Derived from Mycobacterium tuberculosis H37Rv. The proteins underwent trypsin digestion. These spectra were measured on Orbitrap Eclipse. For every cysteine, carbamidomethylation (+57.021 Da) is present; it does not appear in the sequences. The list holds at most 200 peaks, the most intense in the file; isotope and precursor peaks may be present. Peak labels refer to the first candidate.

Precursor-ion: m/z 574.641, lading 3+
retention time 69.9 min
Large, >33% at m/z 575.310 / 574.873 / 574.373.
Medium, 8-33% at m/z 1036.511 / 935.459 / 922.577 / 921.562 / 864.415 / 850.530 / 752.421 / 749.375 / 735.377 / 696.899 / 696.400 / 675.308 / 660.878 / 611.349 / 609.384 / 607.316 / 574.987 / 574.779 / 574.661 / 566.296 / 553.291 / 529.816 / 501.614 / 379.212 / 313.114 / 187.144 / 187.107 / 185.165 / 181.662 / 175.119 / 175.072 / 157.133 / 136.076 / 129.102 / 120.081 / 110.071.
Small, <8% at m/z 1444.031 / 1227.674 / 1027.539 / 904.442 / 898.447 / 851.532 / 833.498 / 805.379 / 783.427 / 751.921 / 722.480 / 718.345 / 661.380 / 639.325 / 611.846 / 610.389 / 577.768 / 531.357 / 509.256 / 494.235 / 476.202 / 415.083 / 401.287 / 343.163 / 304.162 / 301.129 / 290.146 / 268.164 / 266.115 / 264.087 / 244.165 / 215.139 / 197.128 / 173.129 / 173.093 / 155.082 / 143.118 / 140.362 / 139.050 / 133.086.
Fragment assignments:
mz,ion
850.530,y8
175.119,y1
921.562,y9
696.899,y13++ iso1
529.816,y10++
696.400,y13++
136.076,immonium Y
611.349,y11++
110.071,immonium H
660.878,y12++
313.114,b3-H2O
175.072,a2
752.421,y14-NH3++ iso1
609.384,y5
851.532,y8 iso1
661.380,y12++ iso1
611.846,y11++ iso1
751.921,y14-NH3++
610.389,y5 iso1
833.498,y8-NH3
722.480,y6
401.287,y3
Possible sequences:
- DSQAVYHAGAIAHIIR: 99%
Chemical formula: C76H120N24O22 | Calculated mass: 1720.9009 Da | Explained intensity: 27% | Cleavages seen: 10 of 15 | From protein: Trehalose 2-sulfotransferase (stf0, O53699) | Position in protein: 171-186